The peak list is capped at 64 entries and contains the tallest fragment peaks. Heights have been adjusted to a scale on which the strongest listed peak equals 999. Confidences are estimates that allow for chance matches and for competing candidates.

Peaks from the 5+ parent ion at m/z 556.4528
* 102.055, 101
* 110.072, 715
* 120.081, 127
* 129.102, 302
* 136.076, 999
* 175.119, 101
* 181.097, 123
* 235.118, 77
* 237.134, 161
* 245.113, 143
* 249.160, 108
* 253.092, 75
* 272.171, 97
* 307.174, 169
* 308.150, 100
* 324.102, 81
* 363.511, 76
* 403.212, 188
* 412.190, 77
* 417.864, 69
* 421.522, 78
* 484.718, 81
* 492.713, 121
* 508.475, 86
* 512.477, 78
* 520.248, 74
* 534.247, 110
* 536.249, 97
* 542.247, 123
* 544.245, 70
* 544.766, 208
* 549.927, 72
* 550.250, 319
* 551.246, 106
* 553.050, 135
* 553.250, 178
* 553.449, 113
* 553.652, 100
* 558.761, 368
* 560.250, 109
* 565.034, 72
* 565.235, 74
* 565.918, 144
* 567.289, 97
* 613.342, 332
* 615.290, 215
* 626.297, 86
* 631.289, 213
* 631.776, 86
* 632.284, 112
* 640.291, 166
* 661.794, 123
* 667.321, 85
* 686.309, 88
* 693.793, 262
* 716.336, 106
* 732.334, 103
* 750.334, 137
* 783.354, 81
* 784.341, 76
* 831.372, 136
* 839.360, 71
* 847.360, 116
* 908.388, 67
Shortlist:
  KYC(+57.02)PHHVGHYLGM(+15.99)DVHDTPDMPR (prob. 0.95)
Mods: carbamidomethylation on C3 and oxidation on M13
Theoretical neutral mass: 2777.2261 Da
Error: +0.5 ppm
Matched intensity: 60%
Bond coverage: 13 of 22
Peak identities: 136.076 -> immonium Y, 110.072 -> immonium H, 558.761 -> b9++, 550.250 -> b9-NH3++, 693.793 -> y12++, 615.290 -> y5+, 631.289 -> b10-H2O++, 403.212 -> y3+, 553.250 -> parent-NH3^5 iso1, 640.291 -> b10++, 237.134 -> internal-HV, 750.334 -> y13++, 831.372 -> y7+, 553.050 -> parent-NH3^5, 661.794 -> y12-CH4SO++, 847.360 -> b14-H2O++, 553.449 -> parent-NH3^5 iso2, 534.247 -> y9++, 716.336 -> y6+, 175.119 -> y1+, 308.150 -> y5++, 553.652 -> parent-NH3^5 iso3, 272.171 -> y2+, 686.309 -> b5+, 631.776 -> b10-NH3++, 484.718 -> y8++, 324.102 -> internal-YC(+57.02), 412.190 -> b6++, 235.118 -> internal-PH, 253.092 -> internal-HD

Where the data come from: Species sampled: Homo sapiens. Sample conditions: strain: HEK293T; medium: DMEM with 10% fetal calf serum and 2 mM glutamine; method: Q Exactive, HCD, label-free. Protein digestion was performed with trypsin. How were the ions fragmented? By HCD.